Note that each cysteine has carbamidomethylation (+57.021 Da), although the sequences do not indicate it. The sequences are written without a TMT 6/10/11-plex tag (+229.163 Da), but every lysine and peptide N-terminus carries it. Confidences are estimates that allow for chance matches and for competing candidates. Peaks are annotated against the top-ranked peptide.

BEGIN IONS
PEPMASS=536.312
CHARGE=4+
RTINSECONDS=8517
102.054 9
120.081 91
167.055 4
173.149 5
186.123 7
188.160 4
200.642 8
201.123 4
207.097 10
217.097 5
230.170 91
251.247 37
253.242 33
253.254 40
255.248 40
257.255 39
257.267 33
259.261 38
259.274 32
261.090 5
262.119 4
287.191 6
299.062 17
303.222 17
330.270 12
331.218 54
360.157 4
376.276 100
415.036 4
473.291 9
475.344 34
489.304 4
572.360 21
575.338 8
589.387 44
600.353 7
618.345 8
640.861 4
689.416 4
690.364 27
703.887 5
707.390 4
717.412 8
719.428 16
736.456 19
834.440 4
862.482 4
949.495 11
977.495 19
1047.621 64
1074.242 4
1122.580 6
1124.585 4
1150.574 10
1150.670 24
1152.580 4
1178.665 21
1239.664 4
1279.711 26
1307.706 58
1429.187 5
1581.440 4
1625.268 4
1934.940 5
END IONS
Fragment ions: 376.28 -> y1, 120.08 -> F immonium, 230.17 -> tag ion, 1047.62 -> b5, 1307.71 -> b7, 331.22 -> b1, 589.39 -> y3, 475.34 -> y2, 690.36 -> b4, 1279.71 -> a7, 1150.67 -> a6, 572.36 -> y3-NH3, 1178.67 -> b6, 977.50 -> int PFDKME, 736.46 -> y4, 303.22 -> a1, 719.43 -> y4-NH3, 102.05 -> E immonium, 473.29 -> int DK, 575.34 -> b3, 618.35 -> int KME, 717.41 -> int PFDK, 703.89 -> b8++, 261.09 -> int ME, 360.16 -> int PFD, 262.12 -> int FN, 834.44 -> b10++, 489.30 -> int KM
Likeliest peptide: TPFDKMEVFNVK - 99%
Modified residues: only the fixed ones; Formula: C91[13C]12H163N18[15N]3O25S; Calculated mass: 2141.2163 Da; Explained intensity: 63%; Cleavages seen: 10 of 11; Protein's organism: Mytilus galloprovincialis

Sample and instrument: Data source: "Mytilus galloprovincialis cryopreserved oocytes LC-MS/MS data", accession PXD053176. Source species: Mytilus galloprovincialis. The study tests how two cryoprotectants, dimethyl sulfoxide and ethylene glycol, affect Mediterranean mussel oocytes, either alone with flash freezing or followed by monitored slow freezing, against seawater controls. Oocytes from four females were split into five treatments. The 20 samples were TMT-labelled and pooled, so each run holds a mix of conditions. Sample conditions: material: oocytes; multiplexed conditions: seawater control, DMSO 1.5 M, ethylene glycol 1.5 M, each cryoprotectant with flash freezing or monitored slow freezing; fraction: 7. Digest: trypsin. These spectra were measured on LTQ Orbitrap Elite.